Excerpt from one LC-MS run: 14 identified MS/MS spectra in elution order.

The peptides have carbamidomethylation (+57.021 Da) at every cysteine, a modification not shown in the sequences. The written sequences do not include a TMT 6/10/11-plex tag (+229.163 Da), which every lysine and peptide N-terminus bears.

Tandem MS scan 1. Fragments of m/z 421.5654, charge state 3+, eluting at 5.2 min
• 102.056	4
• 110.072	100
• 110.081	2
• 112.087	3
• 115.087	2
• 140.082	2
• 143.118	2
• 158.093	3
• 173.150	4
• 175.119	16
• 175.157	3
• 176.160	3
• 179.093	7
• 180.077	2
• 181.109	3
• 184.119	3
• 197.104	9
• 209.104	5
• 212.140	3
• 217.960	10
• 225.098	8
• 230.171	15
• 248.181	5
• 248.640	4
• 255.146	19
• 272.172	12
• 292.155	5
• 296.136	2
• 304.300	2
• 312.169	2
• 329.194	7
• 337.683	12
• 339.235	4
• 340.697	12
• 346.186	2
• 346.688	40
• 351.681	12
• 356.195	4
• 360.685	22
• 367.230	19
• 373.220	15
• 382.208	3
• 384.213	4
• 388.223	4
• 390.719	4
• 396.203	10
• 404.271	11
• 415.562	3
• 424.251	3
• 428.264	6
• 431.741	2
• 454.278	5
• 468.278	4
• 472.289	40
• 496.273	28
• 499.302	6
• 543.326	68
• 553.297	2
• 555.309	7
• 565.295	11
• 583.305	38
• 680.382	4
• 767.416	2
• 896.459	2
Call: HESHAVTPR [0.99]
Mass error: +1.1 ppm
Bonds covered: 8 of 8
Organism: Rattus norvegicus
Observed mass: 1261.674 Da
Peak annotations:
  175.119 y1
  272.172 y2
  373.220 y3
  472.289 y4
  543.326 y5
  680.382 y6
  340.697 y6^2
  767.416 y7
  384.213 y7^2
  896.459 y8
  367.230 b1
  184.119 b1^2
  496.273 b2
  248.640 b2^2
  583.305 b3
  292.155 b3^2
  360.685 b4^2
  396.203 b5^2
  158.093 y1-NH3
  255.146 y2-NH3
  356.195 y3-NH3
  454.278 y4-H2O
  565.295 b3-H2O
  351.681 b4-H2O^2
  339.235 a1
  468.278 a2
  555.309 a3
  415.562 precursor-H2O^3
  181.109 internal-HA-CO
  197.104 internal-SH-CO
  209.104 internal-HA
  225.098 internal-SH
  296.136 internal-SHA
  102.056 Imm-E
  110.072 Imm-H
  112.087 Imm-R-NH3
  230.171 intact tag

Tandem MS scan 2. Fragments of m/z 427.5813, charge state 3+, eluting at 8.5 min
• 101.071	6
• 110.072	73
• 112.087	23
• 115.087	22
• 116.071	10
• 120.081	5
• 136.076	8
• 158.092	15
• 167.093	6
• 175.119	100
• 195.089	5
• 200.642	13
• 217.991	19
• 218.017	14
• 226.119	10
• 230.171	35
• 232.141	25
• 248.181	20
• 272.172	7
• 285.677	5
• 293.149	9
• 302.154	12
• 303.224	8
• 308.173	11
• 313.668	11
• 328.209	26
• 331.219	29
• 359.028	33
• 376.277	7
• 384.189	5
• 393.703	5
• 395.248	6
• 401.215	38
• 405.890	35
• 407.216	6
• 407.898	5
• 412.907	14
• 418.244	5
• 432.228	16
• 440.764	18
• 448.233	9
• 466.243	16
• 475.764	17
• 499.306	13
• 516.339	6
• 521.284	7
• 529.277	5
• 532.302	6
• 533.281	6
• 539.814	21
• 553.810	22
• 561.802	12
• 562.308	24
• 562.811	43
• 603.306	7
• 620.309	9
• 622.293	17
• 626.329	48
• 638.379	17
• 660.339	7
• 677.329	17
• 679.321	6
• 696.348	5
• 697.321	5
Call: TPARPQPER [0.99]
Mass error: +1.6 ppm
Bonds covered: 6 of 8
Organism: Rattus norvegicus
Observed mass: 1279.722 Da
Peak annotations:
  175.119 y1
  401.215 y3
  529.277 y4
  626.329 y5
  313.668 y5^2
  475.764 y8^2
  331.219 b1
  499.306 b3
  328.209 b4^2
  440.764 b6^2
  553.810 b8^2
  158.092 y1-NH3
  384.189 y3-NH3
  638.379 b4-NH3
  303.224 a1
  101.071 Imm-Q
  112.087 Imm-R-NH3
  230.171 intact tag

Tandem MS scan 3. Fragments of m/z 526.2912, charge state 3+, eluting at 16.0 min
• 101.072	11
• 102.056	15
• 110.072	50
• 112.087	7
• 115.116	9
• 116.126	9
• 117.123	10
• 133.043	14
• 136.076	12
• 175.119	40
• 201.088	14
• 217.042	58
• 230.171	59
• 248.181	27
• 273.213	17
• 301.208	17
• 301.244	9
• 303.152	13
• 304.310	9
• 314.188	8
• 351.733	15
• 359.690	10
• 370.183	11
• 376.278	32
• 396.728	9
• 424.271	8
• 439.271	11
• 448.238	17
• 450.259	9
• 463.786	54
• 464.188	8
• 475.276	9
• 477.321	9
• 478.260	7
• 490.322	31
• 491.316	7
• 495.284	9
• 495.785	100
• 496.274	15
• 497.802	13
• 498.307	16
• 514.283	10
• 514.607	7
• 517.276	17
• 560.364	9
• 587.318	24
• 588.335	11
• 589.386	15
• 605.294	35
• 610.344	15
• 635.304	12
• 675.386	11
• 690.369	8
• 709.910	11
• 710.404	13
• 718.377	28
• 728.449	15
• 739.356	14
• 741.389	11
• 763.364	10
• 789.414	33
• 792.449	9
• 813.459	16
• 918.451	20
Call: GYHPTPAM[Oxidation]TK [0.98]
Mass error: +2.1 ppm
Bonds covered: 5 of 9
Observed mass: 1575.852 Da
Peak annotations:
  376.278 y1
  477.321 y2
  792.449 y5
  396.728 y5^2
  495.785 y7^2
  450.259 b2
  587.318 b3
  560.364 y3-CH4SO
  110.072 Imm-H
  136.076 Imm-Y
  230.171 intact tag

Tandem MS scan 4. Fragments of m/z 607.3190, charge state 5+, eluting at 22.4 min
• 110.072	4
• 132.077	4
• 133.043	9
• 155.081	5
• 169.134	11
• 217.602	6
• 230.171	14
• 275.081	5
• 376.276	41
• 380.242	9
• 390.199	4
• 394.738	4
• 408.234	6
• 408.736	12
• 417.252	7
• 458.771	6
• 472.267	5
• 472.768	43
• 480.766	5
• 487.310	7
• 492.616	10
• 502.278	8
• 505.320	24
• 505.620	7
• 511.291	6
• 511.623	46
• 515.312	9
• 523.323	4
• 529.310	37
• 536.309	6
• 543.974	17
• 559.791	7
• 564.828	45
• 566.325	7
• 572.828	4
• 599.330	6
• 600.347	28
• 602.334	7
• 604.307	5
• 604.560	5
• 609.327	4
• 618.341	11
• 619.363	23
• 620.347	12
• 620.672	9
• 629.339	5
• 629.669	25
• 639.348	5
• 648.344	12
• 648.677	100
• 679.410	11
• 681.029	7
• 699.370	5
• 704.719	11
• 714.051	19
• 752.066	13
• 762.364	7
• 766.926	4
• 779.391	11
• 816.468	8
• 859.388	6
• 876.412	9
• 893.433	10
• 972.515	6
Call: KGDEDDKGPPCGPVNCNEK [0.99]
Mass error: +2.4 ppm
Bonds covered: 14 of 18
Organism: Rattus norvegicus
Observed mass: 3031.559 Da
Peak annotations:
  376.276 y1
  505.320 y2
  619.363 y3
  779.391 y4
  390.199 y4^2
  893.433 y5
  380.242 b3^2
  502.278 b5^2
  559.791 b6^2
  492.616 b7^3
  766.926 b8^2
  511.623 b8^3
  543.974 b9^3
  629.669 b11^3
  972.515 b12^2
  648.677 b12^3
  681.029 b13^3
  714.051 b14^3
  752.066 b15^3
  487.310 y2-H2O
  602.334 y3-NH3
  762.364 y4-NH3
  876.412 y5-NH3
  155.081 internal-GP
  275.081 internal-NC
  133.043 Imm-C(cam)
  230.171 intact tag

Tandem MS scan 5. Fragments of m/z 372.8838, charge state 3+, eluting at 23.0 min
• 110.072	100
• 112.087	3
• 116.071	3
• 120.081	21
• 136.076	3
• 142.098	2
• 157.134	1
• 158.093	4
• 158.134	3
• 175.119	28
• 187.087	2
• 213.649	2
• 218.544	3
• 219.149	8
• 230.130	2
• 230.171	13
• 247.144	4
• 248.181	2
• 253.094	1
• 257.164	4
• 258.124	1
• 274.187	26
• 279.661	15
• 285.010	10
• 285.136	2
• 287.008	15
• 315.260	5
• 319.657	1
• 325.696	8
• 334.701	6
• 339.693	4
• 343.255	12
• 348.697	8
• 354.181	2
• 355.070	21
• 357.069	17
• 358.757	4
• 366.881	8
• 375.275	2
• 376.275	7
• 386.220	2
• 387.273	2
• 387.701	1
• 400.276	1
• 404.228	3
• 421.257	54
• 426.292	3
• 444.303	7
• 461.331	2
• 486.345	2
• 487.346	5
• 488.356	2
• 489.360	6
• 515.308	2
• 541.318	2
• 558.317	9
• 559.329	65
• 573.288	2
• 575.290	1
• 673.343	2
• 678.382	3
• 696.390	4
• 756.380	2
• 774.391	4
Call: ITDHFVR [0.99]
Mass error: +0.5 ppm
Bonds covered: 6 of 6
Organism: Rattus norvegicus
Observed mass: 1115.630 Da
Peak annotations:
  175.119 y1
  274.187 y2
  421.257 y3
  558.317 y4
  279.661 y4^2
  673.343 y5
  774.391 y6
  387.701 y6^2
  343.255 b1
  444.303 b2
  559.329 b3
  696.390 b4
  348.697 b4^2
  158.093 y1-NH3
  257.164 y2-NH3
  404.228 y3-NH3
  756.380 y6-H2O
  426.292 b2-H2O
  541.318 b3-H2O
  678.382 b4-H2O
  339.693 b4-H2O^2
  315.260 a1
  366.881 precursor-H2O^3
  219.149 internal-FV-CO
  247.144 internal-FV
  253.094 internal-DH
  285.136 internal-HF
  110.072 Imm-H
  112.087 Imm-R-NH3
  120.081 Imm-F
  230.171 intact tag

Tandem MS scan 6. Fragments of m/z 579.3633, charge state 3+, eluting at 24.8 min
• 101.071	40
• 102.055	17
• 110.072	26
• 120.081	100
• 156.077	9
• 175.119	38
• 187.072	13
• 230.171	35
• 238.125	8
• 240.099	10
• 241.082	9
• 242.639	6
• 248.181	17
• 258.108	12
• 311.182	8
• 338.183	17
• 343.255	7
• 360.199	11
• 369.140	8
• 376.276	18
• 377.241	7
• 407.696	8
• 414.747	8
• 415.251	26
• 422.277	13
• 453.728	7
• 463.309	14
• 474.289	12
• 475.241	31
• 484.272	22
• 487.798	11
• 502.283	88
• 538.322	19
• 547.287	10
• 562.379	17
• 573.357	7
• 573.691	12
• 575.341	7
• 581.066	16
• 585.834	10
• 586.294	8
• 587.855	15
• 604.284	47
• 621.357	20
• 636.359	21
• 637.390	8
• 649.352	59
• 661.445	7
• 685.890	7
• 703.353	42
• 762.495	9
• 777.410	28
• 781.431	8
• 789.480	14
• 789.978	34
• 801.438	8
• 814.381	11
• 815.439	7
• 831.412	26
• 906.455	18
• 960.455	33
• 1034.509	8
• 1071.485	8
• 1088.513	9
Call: KQQMTVVSK [0.90]
Mass error: +2.7 ppm
Bonds covered: 6 of 8
Organism: Rattus norvegicus
Observed mass: 1735.068 Da
Peak annotations:
  376.276 y1
  463.309 y2
  562.379 y3
  661.445 y4
  762.495 y5
  422.277 b3^2
  487.798 b4^2
  538.322 b5^2
  587.855 b6^2
  637.390 b7^2
  573.357 precursor-H2O^3
  573.691 precursor-NH3^3
  101.071 Imm-Q
  230.171 intact tag

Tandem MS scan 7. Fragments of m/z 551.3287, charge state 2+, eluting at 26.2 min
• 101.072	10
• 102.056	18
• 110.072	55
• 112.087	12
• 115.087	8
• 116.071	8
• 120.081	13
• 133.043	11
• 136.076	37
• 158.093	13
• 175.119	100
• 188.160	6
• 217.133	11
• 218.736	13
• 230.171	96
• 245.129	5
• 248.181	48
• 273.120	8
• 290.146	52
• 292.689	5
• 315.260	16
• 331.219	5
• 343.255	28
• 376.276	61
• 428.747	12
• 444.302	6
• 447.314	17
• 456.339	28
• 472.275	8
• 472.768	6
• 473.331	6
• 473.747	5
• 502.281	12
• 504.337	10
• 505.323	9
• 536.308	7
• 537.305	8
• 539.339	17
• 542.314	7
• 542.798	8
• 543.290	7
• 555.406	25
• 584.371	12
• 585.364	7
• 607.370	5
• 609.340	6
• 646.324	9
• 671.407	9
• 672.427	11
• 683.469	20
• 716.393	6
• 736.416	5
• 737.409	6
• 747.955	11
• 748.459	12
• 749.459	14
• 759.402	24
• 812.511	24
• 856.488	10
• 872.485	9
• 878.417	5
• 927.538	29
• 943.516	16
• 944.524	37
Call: ILVQEDR [0.98]
Mass error: +3.3 ppm
Bonds covered: 6 of 6
Observed mass: 1100.643 Da
Peak annotations:
  175.119 y1
  290.146 y2
  646.324 y5
  759.402 y6
  343.255 b1
  456.339 b2
  555.406 b3
  683.469 b4
  812.511 b5
  927.538 b6
  158.093 y1-NH3
  273.120 y2-NH3
  315.260 a1
  101.072 Imm-Q
  102.056 Imm-E
  112.087 Imm-R-NH3
  230.171 intact tag

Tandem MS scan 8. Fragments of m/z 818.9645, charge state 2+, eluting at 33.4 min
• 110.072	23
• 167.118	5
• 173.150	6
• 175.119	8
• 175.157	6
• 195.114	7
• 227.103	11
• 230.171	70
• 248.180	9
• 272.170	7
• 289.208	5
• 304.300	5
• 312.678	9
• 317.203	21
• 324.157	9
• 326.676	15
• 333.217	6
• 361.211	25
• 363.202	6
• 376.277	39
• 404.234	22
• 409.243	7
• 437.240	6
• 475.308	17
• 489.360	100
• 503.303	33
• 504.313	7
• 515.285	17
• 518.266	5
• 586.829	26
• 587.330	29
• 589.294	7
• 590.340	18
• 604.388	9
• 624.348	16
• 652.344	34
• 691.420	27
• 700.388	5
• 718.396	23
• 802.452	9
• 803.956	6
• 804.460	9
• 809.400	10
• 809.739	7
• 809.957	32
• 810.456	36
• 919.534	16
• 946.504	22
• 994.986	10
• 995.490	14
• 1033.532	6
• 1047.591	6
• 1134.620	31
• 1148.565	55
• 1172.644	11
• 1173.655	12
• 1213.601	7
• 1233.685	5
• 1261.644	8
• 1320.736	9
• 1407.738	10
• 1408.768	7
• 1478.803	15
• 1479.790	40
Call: SSVSQVESDLK [0.99]
Mass error: +3.6 ppm
Bonds covered: 9 of 10
Organism: Rattus norvegicus
Observed mass: 1635.914 Da
Peak annotations:
  376.277 y1
  489.360 y2
  604.388 y3
  691.420 y4
  919.534 y6
  1047.591 y7
  1134.620 y8
  1233.685 y9
  1320.736 y10
  317.203 b1
  404.234 b2
  503.303 b3
  590.340 b4
  718.396 b5
  946.504 b7
  1033.532 b8
  1148.565 b9
  1261.644 b10
  802.452 y5-H2O
  652.344 y10-NH3^2
  700.388 b5-H2O
  289.208 a1
  475.308 a3
  809.957 precursor-H2O^2
  810.456 precursor-NH3^2
  230.171 intact tag

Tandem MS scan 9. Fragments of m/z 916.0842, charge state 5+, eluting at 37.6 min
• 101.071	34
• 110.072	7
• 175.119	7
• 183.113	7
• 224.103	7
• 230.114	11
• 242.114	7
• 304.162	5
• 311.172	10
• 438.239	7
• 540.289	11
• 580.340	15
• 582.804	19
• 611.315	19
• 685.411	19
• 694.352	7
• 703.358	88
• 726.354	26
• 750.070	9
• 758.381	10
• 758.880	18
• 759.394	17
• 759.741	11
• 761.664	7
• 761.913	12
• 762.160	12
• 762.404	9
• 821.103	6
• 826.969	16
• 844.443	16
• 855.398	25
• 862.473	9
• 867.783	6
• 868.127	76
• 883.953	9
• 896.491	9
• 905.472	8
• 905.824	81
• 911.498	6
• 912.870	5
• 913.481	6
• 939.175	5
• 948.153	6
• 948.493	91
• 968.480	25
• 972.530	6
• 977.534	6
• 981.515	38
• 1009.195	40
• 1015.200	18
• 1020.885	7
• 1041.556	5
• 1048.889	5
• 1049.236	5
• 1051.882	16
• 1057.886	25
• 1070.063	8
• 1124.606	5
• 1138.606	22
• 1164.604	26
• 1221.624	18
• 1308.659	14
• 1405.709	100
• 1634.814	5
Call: DTGLGEKPLPADATEQGHPSAAIQVTQPSGPVLEGEHVER [0.99]
Mass error: +5.1 ppm
Bonds covered: 23 of 39
Observed mass: 4575.385 Da
Peak annotations:
  175.119 y1
  304.162 y2
  540.289 y4
  726.354 y6
  855.398 y7
  968.480 y8
  1164.604 y10
  582.804 y10^2
  1221.624 y11
  611.315 y11^2
  1308.659 y12
  1405.709 y13
  703.358 y13^2
  1634.814 y15
  580.340 b7^2
  685.411 b9^2
  826.969 b12^2
  977.534 b15^2
  1041.556 b16^2
  1070.063 b17^2
  1138.606 b18^2
  759.394 b18^3
  844.443 b21^3
  868.127 b22^3
  905.824 b23^3
  948.493 b24^3
  981.515 b25^3
  1015.200 b26^3
  1057.886 b27^3
  694.352 y13-H2O^2
  758.381 y14-H2O^2
  758.880 y14-NH3^2
  224.103 internal-PSG-H2O
  230.114 internal-TQ
  242.114 internal-PSG
  101.071 Imm-Q
  110.072 Imm-H

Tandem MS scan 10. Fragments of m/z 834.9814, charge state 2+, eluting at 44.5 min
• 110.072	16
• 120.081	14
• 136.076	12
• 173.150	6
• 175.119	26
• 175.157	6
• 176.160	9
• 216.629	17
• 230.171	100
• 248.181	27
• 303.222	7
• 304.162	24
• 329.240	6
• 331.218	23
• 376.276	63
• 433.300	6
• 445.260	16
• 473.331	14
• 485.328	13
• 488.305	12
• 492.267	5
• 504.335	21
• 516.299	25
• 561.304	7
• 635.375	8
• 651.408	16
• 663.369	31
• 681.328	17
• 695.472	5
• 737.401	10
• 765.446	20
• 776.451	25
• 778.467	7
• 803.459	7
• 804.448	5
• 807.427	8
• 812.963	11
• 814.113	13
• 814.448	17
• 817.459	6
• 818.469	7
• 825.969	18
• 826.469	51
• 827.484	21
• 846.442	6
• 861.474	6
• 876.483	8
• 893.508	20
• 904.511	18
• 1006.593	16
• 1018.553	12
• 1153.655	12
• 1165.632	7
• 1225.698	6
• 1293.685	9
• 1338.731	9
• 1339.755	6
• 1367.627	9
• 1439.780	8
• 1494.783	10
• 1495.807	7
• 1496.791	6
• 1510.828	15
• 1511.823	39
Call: TNAFLQNFQK [0.99]
Mass error: +4.9 ppm
Bonds covered: 9 of 9
Observed mass: 1667.948 Da
Peak annotations:
  376.276 y1
  504.335 y2
  651.408 y3
  765.446 y4
  893.508 y5
  1006.593 y6
  1153.655 y7
  1338.731 y9
  331.218 b1
  445.260 b2
  516.299 b3
  663.369 b4
  776.451 b5
  904.511 b6
  1018.553 b7
  1165.632 b8
  1293.685 b9
  876.483 y5-NH3
  303.222 a1
  488.305 a3
  635.375 a4
  825.969 precursor-H2O^2
  826.469 precursor-NH3^2
  120.081 Imm-F
  230.171 intact tag

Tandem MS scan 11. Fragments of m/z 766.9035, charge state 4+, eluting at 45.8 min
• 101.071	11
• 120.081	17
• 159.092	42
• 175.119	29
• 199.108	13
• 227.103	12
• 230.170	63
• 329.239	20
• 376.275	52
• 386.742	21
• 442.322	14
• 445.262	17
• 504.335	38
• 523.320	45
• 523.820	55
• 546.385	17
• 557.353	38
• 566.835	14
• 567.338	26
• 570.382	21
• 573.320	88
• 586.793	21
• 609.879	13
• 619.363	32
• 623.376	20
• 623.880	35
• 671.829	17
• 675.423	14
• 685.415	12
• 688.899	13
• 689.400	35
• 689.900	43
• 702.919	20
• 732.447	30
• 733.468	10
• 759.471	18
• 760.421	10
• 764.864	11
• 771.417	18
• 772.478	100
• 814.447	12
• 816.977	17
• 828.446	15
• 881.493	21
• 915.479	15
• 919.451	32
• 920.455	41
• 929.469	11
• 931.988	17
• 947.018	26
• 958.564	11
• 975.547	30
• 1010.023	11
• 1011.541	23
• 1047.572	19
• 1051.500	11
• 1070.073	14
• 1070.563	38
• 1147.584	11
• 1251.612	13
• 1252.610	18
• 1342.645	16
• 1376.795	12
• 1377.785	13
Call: SQQPTGSQEMEDLKWELDQK [0.99]
Mass error: +1.9 ppm
Bonds covered: 16 of 19
Organism: Rattus norvegicus
Observed mass: 3063.585 Da
Peak annotations:
  376.275 y1
  504.335 y2
  619.363 y3
  732.447 y4
  1047.572 y6
  702.919 y7^2
  759.471 y8^2
  816.977 y9^2
  881.493 y10^2
  947.018 y11^2
  1011.541 y12^2
  1147.584 y15^2
  445.262 b2
  573.320 b3
  771.417 b5
  828.446 b6
  915.479 b7
  101.071 Imm-Q
  159.092 Imm-W
  230.170 intact tag
Probable second peptide in the scan: NLIDEDGNNQWPEGLK [z=3] - y3 546.385, b3 570.382, y4 675.423, b4 685.415, y5 772.478, y6 958.564, b10 1342.645

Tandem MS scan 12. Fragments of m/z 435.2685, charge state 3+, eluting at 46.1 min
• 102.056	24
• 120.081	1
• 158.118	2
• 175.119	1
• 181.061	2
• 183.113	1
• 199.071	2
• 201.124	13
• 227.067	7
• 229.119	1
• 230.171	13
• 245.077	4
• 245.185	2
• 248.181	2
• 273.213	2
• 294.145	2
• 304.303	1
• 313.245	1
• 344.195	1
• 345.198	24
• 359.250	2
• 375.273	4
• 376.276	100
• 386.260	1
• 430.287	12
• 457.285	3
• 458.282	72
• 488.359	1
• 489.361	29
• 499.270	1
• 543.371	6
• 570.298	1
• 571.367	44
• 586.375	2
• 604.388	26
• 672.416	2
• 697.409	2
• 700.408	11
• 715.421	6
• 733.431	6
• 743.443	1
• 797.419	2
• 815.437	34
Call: DLLEDLK [0.90] or DLIEDLK [0.05]
The I/L forms fit the peaks equally well.
Mass error: +2.8 ppm
Bonds covered: 6 of 6
Observed mass: 1302.784 Da
Peak annotations (best match):
  376.276 y1
  489.361 y2
  245.185 y2^2
  604.388 y3
  733.431 y4
  345.198 b1
  458.282 b2
  571.367 b3
  700.408 b4
  815.437 b5
  359.250 y1-NH3
  586.375 y3-H2O
  715.421 y4-H2O
  797.419 b5-H2O
  430.287 a2
  543.371 a3
  672.416 a4
  201.124 internal-DL-CO
  227.067 internal-ED-H2O
  229.119 internal-DL
  245.077 internal-ED
  102.056 Imm-E
  230.171 intact tag

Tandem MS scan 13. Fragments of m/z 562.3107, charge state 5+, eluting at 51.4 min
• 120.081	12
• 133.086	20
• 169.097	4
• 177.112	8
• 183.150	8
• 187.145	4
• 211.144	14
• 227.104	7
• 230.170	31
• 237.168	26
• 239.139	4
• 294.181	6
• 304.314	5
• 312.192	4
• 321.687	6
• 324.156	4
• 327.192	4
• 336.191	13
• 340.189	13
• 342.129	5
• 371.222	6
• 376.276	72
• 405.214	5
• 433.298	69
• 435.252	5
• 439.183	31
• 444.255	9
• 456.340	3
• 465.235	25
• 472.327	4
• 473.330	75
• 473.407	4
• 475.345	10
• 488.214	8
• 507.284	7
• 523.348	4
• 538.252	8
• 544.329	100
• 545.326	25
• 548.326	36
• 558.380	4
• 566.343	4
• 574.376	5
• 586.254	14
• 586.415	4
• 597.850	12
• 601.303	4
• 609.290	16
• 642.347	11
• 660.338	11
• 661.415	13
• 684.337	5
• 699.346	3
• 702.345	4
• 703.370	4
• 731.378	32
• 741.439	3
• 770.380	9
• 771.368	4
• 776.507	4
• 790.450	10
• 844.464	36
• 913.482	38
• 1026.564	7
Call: EAETALPIEMDLAPPEDVALPK [0.90]
Mass error: +3.2 ppm
Bonds covered: 7 of 21
Organism: Rattus norvegicus
Observed mass: 2806.517 Da
Peak annotations:
  376.276 y1
  473.330 y2
  237.168 y2^2
  586.415 y3
  597.850 y9^2
  660.338 b4
  731.378 b5
  844.464 b6
  324.156 internal-PPE
  340.189 internal-PIE
  342.129 internal-PED
  439.183 internal-PPED
  538.252 internal-PPEDV
  586.254 internal-PIEMD
  609.290 internal-PPEDVA
  230.170 intact tag

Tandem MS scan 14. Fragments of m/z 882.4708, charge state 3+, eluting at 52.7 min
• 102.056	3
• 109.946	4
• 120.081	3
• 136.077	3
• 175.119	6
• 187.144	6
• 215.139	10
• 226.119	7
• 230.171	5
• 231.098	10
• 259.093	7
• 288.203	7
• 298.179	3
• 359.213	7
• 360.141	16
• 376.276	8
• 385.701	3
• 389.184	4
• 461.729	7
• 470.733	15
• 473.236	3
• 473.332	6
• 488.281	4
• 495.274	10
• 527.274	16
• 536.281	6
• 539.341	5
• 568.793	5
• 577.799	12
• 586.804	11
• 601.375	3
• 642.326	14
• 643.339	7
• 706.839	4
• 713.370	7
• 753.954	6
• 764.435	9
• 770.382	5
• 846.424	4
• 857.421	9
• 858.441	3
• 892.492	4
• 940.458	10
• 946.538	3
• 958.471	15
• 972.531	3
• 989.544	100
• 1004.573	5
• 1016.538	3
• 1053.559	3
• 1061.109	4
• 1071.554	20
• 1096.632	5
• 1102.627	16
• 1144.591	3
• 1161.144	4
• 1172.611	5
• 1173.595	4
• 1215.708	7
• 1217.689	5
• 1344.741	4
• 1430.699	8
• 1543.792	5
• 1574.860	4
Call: EPGEAGSTITEELIPQYLAELR [0.99]
Mass error: +4.0 ppm
Bonds covered: 18 of 21
Observed mass: 2644.391 Da
Peak annotations:
  175.119 y1
  288.203 y2
  488.281 y4
  601.375 y5
  764.435 y6
  892.492 y7
  989.544 y8
  495.274 y8^2
  1102.627 y9
  1215.708 y10
  1344.741 y11
  1574.860 y13
  359.213 b1
  642.326 b4
  713.370 b5
  770.382 b6
  857.421 b7
  958.471 b8
  1071.554 b9
  1172.611 b10
  1430.699 b12
  1543.792 b13
  972.531 y8-NH3
  940.458 b8-H2O
  1053.559 b9-H2O
  187.144 internal-TI-CO
  215.139 internal-TI
  226.119 internal-PQ
  231.098 internal-TE
  259.093 internal-EE
  360.141 internal-TEE
  389.184 internal-PQY
  102.056 Imm-E
  136.077 Imm-Y
  230.171 intact tag

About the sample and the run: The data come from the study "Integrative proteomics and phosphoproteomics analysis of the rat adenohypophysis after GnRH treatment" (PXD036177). Derived from Rattus norvegicus. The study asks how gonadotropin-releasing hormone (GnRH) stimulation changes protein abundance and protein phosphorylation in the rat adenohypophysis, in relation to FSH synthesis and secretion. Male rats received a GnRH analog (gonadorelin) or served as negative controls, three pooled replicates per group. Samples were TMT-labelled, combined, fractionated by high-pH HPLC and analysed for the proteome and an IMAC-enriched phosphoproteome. Digest: trypsin. The fragmentation method was HCD, and the measurements were made on Q Exactive HF.